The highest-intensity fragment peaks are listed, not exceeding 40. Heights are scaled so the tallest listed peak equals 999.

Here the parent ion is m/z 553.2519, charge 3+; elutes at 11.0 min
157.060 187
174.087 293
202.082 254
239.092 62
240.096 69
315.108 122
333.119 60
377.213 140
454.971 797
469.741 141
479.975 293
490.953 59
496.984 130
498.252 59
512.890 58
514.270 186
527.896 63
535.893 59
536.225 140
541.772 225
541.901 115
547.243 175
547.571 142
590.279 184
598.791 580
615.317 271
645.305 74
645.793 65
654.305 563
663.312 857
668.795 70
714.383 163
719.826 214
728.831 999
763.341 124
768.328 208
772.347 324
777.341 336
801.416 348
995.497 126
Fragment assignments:
377.213,y3+
514.270,y4+
615.317,y5+
714.383,y6+
801.416,y7+
469.741,y8++
995.497,y9+
498.252,y9++
541.772,y10++
598.791,y11++
663.312,y12++
728.831,y13++
772.347,y14++
202.082,b2+
333.119,b3+
590.279,y11-NH3++
654.305,y12-H2O++
719.826,y13-H2O++
763.341,y14-H2O++
315.108,b3-H2O+
174.087,a2+
547.243,precursor-H2O+++
547.571,precursor-NH3+++
ID: NSMENSGHSVTHTTR
ID confidence: secure, 99%
PTMs: none
Cleavages seen: 12 of 14
Observed mass: 1656.734 Da

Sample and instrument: Organism: Homo sapiens. Ion dissociation was performed by HCD.